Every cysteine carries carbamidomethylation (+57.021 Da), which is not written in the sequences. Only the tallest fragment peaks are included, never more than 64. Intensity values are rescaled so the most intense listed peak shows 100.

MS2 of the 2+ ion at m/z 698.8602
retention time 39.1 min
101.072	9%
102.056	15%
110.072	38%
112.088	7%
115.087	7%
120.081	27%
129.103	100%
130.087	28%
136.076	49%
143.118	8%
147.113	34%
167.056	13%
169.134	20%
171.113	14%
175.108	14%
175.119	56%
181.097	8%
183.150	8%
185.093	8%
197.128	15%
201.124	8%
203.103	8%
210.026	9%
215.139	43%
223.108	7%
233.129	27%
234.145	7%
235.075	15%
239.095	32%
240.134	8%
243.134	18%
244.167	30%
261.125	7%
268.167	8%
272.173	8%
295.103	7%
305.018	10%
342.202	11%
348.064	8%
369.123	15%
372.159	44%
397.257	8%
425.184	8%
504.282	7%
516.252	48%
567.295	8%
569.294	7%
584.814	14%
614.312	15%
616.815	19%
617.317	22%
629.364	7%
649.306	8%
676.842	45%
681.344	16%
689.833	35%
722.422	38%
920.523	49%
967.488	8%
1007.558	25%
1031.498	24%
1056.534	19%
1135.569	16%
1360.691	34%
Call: EIM[Oxidation]SPTPVELHK
Reliability: 99%
Other possibilities: none in contention
Monoisotopic mass: 1395.7068 Da; Precursor error: -0.7 ppm; Matched intensity: 36%; Bond coverage: 6 of 11; From protein: Glutamate receptor-interacting protein 1 (GRIP1, Q9Y3R0); Species: Homo sapiens; Neutral mass: 1395.706 Da; Stretches of unproven order: E1-I2, P5-T6, P7-E9, L10-H11
Matched peaks: 102.056 -> a1, 110.072 -> H immonium, 129.103 -> y1-H2O, 130.087 -> y1-NH3, 147.113 -> y1, 215.139 -> a2, 243.134 -> b2, 342.202 -> int(VEL), 372.159 -> b3-H2O, 397.257 -> y3, 504.282 -> y9²⁺, 722.422 -> y6, 920.523 -> y8, 1007.558 -> y9

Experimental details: The sample is from Homo sapiens. The sample: material: bladder tissue; method: LC-MS/MS, Q Exactive HF. Protease used: trypsin. Fragmentation was carried out by HCD.